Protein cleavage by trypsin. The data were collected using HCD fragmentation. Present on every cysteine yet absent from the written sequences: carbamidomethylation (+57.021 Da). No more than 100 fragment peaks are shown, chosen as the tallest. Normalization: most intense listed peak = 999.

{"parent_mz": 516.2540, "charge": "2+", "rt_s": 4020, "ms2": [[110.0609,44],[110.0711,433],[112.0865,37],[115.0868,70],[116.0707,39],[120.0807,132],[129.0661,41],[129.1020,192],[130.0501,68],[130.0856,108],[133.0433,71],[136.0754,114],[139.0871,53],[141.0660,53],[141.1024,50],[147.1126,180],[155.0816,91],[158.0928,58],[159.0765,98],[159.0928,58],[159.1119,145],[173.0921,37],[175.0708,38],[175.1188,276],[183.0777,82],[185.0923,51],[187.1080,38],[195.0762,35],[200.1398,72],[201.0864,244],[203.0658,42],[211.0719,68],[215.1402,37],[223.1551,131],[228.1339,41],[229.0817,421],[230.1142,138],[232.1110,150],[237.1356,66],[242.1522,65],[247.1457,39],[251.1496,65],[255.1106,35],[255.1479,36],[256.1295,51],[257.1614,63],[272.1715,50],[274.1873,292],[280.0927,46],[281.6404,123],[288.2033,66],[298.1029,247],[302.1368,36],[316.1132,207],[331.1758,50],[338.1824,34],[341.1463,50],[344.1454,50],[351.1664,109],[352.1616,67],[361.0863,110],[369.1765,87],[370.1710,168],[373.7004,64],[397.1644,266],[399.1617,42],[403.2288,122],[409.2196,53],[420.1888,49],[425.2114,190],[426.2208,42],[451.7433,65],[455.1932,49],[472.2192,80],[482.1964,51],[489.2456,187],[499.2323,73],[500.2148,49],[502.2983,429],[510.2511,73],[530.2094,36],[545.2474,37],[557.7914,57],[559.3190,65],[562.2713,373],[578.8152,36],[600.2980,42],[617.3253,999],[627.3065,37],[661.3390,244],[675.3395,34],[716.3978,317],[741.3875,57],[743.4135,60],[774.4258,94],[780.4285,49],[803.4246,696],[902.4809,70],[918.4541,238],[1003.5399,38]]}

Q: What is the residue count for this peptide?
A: The peptide is 9 residues long.

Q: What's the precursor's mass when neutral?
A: M = (m/z − 1.00728) × 2 = 1030.493 Da.

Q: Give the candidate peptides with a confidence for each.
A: [+42.0106]-ADSVDVEVR, good, 85%

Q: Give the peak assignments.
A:
y(1)	175.1188
y(2)	274.1873
y(3)	403.2288
y(4)	502.2983
y(5)	617.3253
y(6)	716.3978
y(7)	803.4246
y(8)	918.4541
b(2)	229.0817
b(3)	316.1132
b(5)	530.2094
y(1)-NH3	158.0928
y(2)-NH3	257.1614
y(5)-NH3	600.2980
b(2)-H2O	211.0719
b(3)-H2O	298.1029
a(2)	201.0864
internal SV-CO	159.1119
internal DS-CO	175.0708
internal SV	187.1080
internal DS	203.0658
internal DSV	302.1368
internal DVE	344.1454
imm R-NH3	112.0865

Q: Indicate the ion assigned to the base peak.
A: The ion observed at m/z 617.3253 is y(5). It represents the last 5 residues (DVEVR), charge 1+.

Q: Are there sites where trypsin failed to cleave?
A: No missed sites.

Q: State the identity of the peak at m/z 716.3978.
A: mz=716.3978; ion=y(6); description=the last 6 residues (VDVEVR), charge 1+

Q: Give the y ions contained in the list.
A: y1, y2, y3, y4, y5, y6, y7 and y8.